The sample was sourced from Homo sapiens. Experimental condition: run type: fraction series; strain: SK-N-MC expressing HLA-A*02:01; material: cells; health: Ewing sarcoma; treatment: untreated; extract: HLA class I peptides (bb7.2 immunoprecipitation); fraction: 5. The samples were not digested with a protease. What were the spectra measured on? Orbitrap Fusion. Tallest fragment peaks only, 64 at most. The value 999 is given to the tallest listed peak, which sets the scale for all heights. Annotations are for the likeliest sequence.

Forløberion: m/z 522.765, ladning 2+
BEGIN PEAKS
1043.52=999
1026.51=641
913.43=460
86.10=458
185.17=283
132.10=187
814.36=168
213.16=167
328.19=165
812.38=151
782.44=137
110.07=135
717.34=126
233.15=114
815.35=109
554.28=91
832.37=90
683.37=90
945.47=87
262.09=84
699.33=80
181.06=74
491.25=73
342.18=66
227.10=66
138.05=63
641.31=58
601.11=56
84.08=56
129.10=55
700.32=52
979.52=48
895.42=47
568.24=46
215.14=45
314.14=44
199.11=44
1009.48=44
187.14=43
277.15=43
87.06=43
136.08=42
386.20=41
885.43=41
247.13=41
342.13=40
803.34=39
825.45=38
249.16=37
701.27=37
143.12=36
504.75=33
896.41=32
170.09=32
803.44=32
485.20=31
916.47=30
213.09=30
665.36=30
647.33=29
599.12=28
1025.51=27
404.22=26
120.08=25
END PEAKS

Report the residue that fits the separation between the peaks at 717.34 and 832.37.
Between the peaks lies a gap of 115.03, matching aspartate (D), for which the residue mass is 115.03.

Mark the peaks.
86.10: imm. L/I; 87.06: imm. N; 132.10: y1; 185.17: a2; 199.11: int(PE-CO); 213.09: int(DP); 213.16: b2; 215.14: y2-H2O; 227.10: int(PE); 233.15: y2; 314.14: int(PES); 328.19: b3; 342.13: int(DPE); 386.20: y4-H2O; 404.22: y4; 485.20: int(PESGN); 491.25: y5; 554.28: b5; 641.31: b6; 699.33: y7-H2O; 700.32: y7-NH3; 717.34: y7; 812.38: b8; 814.36: y8-H2O; 815.35: y8-NH3; 832.37: y8; 885.43: a9; 895.42: b9-H2O; 896.41: b9-NH3; 913.43: b9

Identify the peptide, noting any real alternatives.
  VIDPESGNTL - 99%

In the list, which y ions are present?
y1, y2, y4, y5, y7 and y8.

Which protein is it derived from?
5'-AMP-activated protein kinase subunit gamma-1 (PRKAG1, P54619), residues 155 to 164.